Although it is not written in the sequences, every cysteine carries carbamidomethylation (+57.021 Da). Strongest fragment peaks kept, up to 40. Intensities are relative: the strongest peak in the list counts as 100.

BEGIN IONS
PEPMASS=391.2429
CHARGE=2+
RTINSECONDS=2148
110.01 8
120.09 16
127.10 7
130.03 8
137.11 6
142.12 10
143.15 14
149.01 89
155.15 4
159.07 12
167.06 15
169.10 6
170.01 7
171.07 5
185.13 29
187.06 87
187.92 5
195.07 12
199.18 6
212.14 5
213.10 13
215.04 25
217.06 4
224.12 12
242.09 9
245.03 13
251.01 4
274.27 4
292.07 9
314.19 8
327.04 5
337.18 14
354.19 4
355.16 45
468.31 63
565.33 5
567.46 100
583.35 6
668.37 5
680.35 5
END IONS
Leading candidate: DVVILGR(+10.01) [firm]
Modified residues: a heavy SILAC label on R7
Formula: C28[13C]6H62N6[15N]4O10
Calculated monoisotopic mass: 780.4733 Da
Error: -2.6 ppm
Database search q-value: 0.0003
Protein match: Protein O-GlcNAcase (OGA, O60502)
Taxon: Homo sapiens
Precursor neutral mass: 780.471 Da
Order not fixed by the main ion series: D1-V2
Peak identities: 567.46 y5; 187.06 a2; 468.31 y4; 355.16 y3; 185.13 y1; 215.04 b2; 167.06 y1-H2O; 337.18 y3-H2O; 224.12 y2-H2O; 242.09 y2; 314.19 b3

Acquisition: Source species: Homo sapiens. Sample conditions: strain: HEK293 Flp-In T-REx; material: whole cell lysate; medium: SILAC DMEM high glucose with 10% dialyzed FBS; time: 72 h after siRNA transfection; silac mix: TRABD siRNA versus non-targeting siRNA. Proteins were subjected to digestion with trypsin. Tandem mass spectra were obtained on Orbitrap Ascend by means of HCD fragmentation. Fragment masses are of low resolution, good to about 0.5 m/z.